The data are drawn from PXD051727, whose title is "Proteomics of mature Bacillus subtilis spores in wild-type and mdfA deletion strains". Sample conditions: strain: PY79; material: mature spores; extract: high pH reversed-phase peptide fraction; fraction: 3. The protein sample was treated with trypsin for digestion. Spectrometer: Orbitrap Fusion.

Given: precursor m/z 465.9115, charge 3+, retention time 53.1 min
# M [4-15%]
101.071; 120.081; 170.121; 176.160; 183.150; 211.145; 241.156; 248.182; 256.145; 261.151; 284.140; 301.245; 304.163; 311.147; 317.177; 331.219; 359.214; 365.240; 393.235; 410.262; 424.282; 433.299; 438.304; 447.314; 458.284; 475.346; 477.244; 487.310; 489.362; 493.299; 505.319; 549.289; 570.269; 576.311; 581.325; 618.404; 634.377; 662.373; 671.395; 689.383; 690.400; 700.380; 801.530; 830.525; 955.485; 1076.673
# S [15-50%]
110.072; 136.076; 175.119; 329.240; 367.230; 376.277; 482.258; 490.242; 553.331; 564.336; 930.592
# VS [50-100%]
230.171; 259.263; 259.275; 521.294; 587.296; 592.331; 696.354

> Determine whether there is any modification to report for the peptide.
Yes. Reportable: a TMT 6/10/11-plex tag on the N-terminus.

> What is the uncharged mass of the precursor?
Mass (neutral) 1394.713 Da, computed as (m/z − 1.00728) × 3.

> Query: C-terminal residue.
Arginine, R.

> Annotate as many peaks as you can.
175.119 (y1 +R), 304.163 (y2 +E), 490.242 (y3 +W), 587.296 (y4 +P), 700.380 (y5 +L), 367.230 (b1 +(+229.16)-H), 482.258 (b2 +D), 581.325 (b3 +V), 696.354 (b4 +D), 570.269 (y4-17), 553.331 (a3), 110.072 (immonium H), 230.171 (whole tag)

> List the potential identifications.
(+229.16)-HDVDLPWER 0.99

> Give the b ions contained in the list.
b1, b2, b3 and b4.

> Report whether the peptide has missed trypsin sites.
Count: 0.

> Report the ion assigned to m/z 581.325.
Identity of m/z 581.325: b3 - the first 3 residues (HDV), charge 1+.

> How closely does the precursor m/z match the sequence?
Error in ppm: -1.3 (calculated m/z 465.9121).